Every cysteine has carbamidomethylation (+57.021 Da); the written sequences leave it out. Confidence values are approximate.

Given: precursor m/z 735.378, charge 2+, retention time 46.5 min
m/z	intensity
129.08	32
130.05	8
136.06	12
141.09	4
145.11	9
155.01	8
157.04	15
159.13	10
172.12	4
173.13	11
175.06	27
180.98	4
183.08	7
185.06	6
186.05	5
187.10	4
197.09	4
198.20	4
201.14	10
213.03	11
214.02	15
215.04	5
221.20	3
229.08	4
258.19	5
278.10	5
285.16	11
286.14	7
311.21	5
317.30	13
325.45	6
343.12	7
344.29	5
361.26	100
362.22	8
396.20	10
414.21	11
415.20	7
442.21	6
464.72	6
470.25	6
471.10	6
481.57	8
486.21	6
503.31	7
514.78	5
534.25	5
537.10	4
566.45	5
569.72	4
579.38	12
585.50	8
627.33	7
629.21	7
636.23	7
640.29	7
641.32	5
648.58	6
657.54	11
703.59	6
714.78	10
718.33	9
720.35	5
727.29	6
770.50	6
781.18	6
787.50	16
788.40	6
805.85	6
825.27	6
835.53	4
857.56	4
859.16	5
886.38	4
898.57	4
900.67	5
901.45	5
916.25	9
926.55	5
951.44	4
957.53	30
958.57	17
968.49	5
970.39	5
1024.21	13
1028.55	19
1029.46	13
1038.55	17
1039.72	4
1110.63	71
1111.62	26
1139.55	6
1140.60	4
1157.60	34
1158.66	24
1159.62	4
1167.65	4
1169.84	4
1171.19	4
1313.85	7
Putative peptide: GVGVEAGLFHADAAR
Confidence: 99%
Calculated monoisotopic mass: 1468.7423 Da | Share of listed intensity explained: 36% | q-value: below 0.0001 | Observed mass: 1468.741 Da
Peak annotations: a2 at 129.08; b2 at 157.04; y1 at 175.06; b3 at 214.02; y2-NH3 at 229.08; a4 at 285.16; y3 at 317.30; a5 or y4-H2O at 414.21; b5 at 442.21; y5-NH3 at 486.21; y5 at 503.31; y11++ at 579.38; y6 at 640.29; y13++ at 657.54; y7 at 787.50; y7 iso1 at 788.40; y9 at 957.53; y9 iso1 at 958.57; y10 at 1028.55; y10 iso1 at 1029.46; b11 at 1038.55; b11 iso1 at 1039.72; y11-H2O at 1139.55; y11 at 1157.60; y11 iso1 at 1158.66

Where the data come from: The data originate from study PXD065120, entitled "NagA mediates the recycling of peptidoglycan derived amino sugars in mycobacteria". Species: Mycolicibacterium smegmatis. Sample details: material: whole cells; medium: Middlebrook 7H9; time: mid-exponential phase (OD600 0.8); genotype: nagA deletion mutant. Peptides were generated by digestion with trypsin. Tandem mass spectra were obtained on Orbitrap Fusion. Fragment masses are of low resolution, good to about 0.5 m/z.